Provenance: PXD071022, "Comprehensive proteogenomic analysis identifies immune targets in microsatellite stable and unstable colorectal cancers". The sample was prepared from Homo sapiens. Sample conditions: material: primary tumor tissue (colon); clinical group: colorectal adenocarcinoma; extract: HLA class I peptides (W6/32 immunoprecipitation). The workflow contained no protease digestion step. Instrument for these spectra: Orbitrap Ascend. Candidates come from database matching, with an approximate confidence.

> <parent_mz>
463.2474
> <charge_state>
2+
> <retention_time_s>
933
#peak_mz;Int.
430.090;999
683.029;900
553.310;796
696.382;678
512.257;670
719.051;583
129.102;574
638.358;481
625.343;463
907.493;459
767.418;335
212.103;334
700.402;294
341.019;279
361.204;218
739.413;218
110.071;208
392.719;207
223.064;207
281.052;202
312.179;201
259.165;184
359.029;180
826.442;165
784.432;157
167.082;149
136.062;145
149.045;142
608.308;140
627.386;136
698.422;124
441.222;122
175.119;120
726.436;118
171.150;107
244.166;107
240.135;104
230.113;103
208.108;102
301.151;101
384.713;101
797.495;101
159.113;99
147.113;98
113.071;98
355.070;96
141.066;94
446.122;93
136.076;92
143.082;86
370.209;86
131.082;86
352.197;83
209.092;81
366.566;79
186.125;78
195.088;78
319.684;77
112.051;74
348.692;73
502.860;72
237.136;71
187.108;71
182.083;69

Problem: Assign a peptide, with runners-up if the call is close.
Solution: GTAALAEHR
Reliability: firm
Also possible: none close

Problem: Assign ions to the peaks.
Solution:
696.382	y6
512.257	y4
625.343	y5
767.418	y7
212.103	b3-H2O
110.071	immonium H
312.179	y2
441.222	y3
175.119	y1
230.113	b3
301.151	b4
141.066	b2-H2O
131.082	a2
348.692	y6^2

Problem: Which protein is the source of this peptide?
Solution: Sialidase-4 (NEU4, Q8WWR8), residues 75 to 83.